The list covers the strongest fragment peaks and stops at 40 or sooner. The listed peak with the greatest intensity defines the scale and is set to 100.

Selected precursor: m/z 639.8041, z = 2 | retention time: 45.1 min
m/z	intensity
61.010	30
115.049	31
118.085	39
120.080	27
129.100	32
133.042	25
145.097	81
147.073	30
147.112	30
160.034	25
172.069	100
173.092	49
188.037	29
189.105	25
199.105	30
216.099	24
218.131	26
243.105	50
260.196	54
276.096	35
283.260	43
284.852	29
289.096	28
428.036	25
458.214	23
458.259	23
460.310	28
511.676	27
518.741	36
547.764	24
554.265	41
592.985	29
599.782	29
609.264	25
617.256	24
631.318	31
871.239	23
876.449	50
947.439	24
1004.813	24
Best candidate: (+43.01)-AGAC(+57.02)ANC(+57.02)ASILK
Chance of being right: 0.85
Close rivals: none close
Modifications: carbamylation on the N-terminus, carbamidomethylation on C4 and carbamidomethylation on C7; Formula: C50H87N17O18S2; Calculated monoisotopic mass: 1277.5856 Da; Precursor error: +6.3 ppm; Cleavages seen: 7 of 11; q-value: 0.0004; Taxon: Haloferax mediterranei; Measured neutral mass: 1277.594 Da; Order not fixed by the main ion series: A5-A8, S9-I10
Fragment ions:
m/z 115.049: b1+
m/z 129.100: y1-H2O+
m/z 133.042: imm(C(cam))
m/z 147.112: y1+
m/z 172.069: b2+
m/z 243.105: b3+
m/z 260.196: y2+
m/z 460.310: y4+
m/z 518.741: y9++
m/z 554.265: y10++
m/z 876.449: y8+

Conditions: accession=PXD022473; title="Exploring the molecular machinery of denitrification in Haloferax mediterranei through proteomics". Material from Haloferax mediterranei ATCC 33500 was analysed. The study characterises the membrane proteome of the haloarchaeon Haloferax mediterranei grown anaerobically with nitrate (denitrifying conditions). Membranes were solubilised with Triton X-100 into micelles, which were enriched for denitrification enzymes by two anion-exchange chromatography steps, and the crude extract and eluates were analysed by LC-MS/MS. Membrane pellet solubilised with Triton X-100, enriched by DEAE-Sepharose then Q-Sepharose; TCA precipitation, reduction, alkylation, trypsin in-solution digestion, C18 desalting; Agilent 1290 LC with AdvanceBio peptide mapping column, 6550 QTOF, positive ESI, Auto MS/MS top 20. Recorded for this sample: strain: R-4 (ATCC 33500); material: membrane fraction (detergent micelles); genotype: wild type; treatment: anaerobic with 50 mM nitrate (denitrifying); time: 6 days anaerobic incubation; medium: 20% salt water with 0.5% yeast extract; extract: Triton X-100 solubilised membrane proteins; method: reversed-phase peptide LC, positive ESI QTOF, Auto MS/MS. The sample was digested using trypsin. Tandem mass spectra were obtained by CID.